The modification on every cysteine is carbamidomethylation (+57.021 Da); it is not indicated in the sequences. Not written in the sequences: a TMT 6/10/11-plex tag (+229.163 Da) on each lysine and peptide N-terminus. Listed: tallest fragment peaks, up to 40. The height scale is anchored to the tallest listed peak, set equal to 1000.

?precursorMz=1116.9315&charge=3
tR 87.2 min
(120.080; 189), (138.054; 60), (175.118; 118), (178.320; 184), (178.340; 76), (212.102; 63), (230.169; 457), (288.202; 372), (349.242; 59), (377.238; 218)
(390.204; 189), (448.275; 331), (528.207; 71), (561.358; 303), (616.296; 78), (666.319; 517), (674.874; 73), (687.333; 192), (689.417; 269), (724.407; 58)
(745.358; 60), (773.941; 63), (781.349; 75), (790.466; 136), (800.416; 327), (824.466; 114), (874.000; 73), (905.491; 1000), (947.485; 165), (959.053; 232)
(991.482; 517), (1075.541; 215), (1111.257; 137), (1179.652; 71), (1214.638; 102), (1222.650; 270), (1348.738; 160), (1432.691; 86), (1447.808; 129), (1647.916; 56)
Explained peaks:
| m/z | ion |
|---|---|
| 175.118 | y1 +R |
| 666.319 | y5 |
| 781.349 | y6 +D |
| 991.482 | y8 +PI |
| 1348.738 | y9 +K |
| 674.874 | y9++ |
| 1447.808 | y10 +V |
| 724.407 | y10++ |
| 773.941 | y11++ +V |
| 1647.916 | y12 +T |
| 824.466 | y12++ |
| 874.000 | y13++ +V |
| 959.053 | y15++ +GL |
| 1222.650 | y20++ |
| 377.238 | b1 +F |
| 448.275 | b2 +A |
| 561.358 | b3 +I |
| 689.417 | b4 +Q |
| 790.466 | b5 +T |
| 905.491 | b6 +D |
| 1432.691 | b11 |
| 1179.652 | b18++ |
| 349.242 | a1 |
| 1111.257 | p-NH3+++ |
| 212.102 | internal PN |
| 528.207 | internal PNSND |
| 120.080 | imm F |
| 230.169 | whole tag |
Rank 1: FAIQTDPNSNDGLVTVVKPIDFETNR
Est. probability: 0.99
Modified residues: only the fixed ones
Precursor mass error: -1.2 ppm
Bonds covered: 16 of 25
Protein match: Cadherin-2 (CDH2, P19022)
Position in protein: 431-456
Protein's organism: Homo sapiens
Precursor neutral mass: 3347.773 Da

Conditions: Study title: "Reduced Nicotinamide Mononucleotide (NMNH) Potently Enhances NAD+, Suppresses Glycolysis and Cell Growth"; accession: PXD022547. The sample is from Homo sapiens. Conditions of this sample: material: cultured cells. The proteins underwent trypsin digestion. The peptide ions were fragmented by HCD; the mass spectrometer was Orbitrap Fusion Lumos.